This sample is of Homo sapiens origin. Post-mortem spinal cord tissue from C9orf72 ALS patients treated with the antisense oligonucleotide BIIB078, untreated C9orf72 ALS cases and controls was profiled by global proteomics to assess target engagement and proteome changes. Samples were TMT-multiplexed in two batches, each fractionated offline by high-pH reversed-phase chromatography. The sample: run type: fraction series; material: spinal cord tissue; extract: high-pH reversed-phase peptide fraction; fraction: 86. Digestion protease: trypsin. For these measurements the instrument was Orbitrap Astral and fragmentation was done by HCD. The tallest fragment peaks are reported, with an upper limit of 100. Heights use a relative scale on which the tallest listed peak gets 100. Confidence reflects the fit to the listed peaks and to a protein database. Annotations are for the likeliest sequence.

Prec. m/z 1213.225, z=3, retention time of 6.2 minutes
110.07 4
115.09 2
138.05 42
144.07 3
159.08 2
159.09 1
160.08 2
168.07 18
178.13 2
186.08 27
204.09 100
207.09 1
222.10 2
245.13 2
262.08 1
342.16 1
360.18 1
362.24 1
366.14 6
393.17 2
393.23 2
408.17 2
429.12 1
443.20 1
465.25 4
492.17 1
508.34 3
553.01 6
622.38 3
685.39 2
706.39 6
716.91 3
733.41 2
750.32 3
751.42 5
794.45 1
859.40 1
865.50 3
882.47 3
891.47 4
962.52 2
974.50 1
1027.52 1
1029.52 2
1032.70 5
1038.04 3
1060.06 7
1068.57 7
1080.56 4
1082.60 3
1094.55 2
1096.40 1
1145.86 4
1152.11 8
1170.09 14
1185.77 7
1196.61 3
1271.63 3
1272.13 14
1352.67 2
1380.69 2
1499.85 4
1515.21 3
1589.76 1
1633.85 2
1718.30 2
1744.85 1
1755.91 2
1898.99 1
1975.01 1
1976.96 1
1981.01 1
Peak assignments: 138.05 [oxonium HexNAc fragment], 144.07 [oxonium HexNAc fragment], 168.07 [oxonium HexNAc-2H2O], 186.08 [oxonium HexNAc-H2O], 204.09 [oxonium HexNAc], 366.14 [oxonium HexHexNAc], 465.25 [b(1)], 508.34 [y(2)], 622.38 [y(3)], 706.39 [b(3)], 733.41 [y(4)-H2O], 751.42 [y(4)], 882.47 [y(5)], 891.47 [b(5)], 1068.57 [Y0^2], 1082.60 [y(7)], 1170.09 [Y1^2], 1271.63 [Y2^2], 1352.67 [Y3^2]
Proposed peptides:
1) (+304.21)-C(+57.02)IQAN(+1501.56)YSLMENGK(+304.21) (confidence 0.90)
PTMs: a TMTpro tag on the N-terminus, carbamidomethylation on C1, an N-glycan of composition HexNAc5Hex3 on N5 and a TMTpro tag on K13
Matched intensity: 65%
Cleavages seen: 8 of 12
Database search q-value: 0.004
Protein match: Apolipoprotein D (APOD, P05090)
Order taken from the database: I2-Q3, A4-N5, S7-L8, G12-K13